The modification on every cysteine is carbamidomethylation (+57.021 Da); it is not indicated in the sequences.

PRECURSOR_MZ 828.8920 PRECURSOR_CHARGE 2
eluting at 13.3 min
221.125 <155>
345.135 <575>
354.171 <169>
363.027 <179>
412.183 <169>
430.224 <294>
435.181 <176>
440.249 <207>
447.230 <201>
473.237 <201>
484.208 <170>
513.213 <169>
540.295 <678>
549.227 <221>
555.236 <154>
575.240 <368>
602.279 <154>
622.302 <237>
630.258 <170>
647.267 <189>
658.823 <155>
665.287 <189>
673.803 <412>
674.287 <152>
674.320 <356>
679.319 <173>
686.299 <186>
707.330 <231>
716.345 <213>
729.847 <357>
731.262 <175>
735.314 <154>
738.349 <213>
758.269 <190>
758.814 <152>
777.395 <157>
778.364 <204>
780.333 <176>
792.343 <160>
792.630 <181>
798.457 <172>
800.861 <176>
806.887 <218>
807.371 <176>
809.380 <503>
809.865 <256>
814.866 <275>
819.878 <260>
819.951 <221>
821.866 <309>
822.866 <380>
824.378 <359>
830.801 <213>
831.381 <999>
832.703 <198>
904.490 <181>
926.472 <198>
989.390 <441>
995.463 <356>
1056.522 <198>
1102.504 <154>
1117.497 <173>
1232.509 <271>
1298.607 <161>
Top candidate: TPLLDKEEEENPDK (prob. 0.99)
Elemental formula: C70H113N17O29; Calculated mass: 1655.7890 Da; Precursor error: -11.8 ppm; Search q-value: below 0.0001; Stretches of unproven order: P12-K14
Fragment assignments:
- y4, 473.24
- b5, 540.30
- y5, 602.28
- y12++, 729.85
- y13++, 778.36
- parent-H2O++, 819.88
- b8, 926.47
- y8, 989.39
- y9, 1117.50
- y10, 1232.51
- b11, 1298.61

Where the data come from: The sample: organism: Macaca fascicularis; material: sperm. Enzymatic digestion was performed using trypsin. Measurements were performed with timsTOF Pro as the instrument.